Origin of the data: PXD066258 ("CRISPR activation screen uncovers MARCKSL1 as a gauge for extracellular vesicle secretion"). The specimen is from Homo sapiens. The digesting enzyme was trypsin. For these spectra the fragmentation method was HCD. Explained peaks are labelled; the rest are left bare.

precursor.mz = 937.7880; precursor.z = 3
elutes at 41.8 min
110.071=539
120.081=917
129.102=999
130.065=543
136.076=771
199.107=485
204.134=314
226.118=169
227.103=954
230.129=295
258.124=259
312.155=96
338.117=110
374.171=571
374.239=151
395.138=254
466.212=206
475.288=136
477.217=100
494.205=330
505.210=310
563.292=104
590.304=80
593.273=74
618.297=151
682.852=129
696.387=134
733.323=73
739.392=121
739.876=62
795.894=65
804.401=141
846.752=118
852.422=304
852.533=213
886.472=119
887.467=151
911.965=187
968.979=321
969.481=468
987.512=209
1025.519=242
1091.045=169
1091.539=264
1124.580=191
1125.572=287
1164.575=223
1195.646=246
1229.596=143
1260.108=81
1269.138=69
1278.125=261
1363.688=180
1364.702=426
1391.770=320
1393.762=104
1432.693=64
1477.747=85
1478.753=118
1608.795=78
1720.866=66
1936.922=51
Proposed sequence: none found
Observed mass: 2810.342 Da